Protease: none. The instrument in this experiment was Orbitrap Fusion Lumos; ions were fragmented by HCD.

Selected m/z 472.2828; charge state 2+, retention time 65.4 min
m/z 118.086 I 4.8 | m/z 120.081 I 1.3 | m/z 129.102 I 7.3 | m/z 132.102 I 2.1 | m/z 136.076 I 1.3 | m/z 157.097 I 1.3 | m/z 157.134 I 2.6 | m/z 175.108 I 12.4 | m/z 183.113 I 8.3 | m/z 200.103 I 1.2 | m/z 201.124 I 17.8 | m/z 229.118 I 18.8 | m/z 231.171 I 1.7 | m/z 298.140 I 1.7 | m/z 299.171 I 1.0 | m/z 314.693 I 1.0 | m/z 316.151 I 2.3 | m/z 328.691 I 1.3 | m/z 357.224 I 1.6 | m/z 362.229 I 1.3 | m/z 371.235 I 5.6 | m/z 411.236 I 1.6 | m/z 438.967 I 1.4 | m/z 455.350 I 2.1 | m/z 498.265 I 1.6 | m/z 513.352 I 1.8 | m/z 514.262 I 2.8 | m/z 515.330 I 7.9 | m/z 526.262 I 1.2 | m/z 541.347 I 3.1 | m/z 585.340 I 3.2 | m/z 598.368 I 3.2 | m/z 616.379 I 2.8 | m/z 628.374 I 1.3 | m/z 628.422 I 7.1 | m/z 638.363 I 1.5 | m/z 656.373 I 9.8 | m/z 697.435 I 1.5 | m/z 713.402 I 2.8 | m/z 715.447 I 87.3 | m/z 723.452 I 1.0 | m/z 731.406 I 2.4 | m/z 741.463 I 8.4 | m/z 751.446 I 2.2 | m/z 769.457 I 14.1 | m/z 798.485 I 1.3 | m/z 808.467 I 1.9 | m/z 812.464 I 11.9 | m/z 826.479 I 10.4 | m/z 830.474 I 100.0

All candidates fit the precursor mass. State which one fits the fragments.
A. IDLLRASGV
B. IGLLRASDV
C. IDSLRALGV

Candidate C: IDSLRALGV. b and y ions that find a matching peak: 7 for A, 3 for B and 12 for C.

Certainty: 0.99
Explained peaks: y(1) at 118.086; y(2) at 175.108; y(5) at 515.330; y(7) at 715.447; y(8) at 830.474; b(2) at 229.118; b(3) at 316.151; b(5) at 585.340; b(6) at 656.373; b(6) 2+ at 328.691; b(7) at 769.457; b(8) at 826.479; y(2)-H2O at 157.097; y(7)-H2O at 697.435; y(8)-H2O at 812.464; b(3)-H2O at 298.140; b(6)-H2O at 638.363; b(7)-H2O at 751.446; b(8)-H2O at 808.467; a(2) at 201.124; a(6) at 628.374; a(7) at 741.463; a(8) at 798.485; int(SLR) at 357.224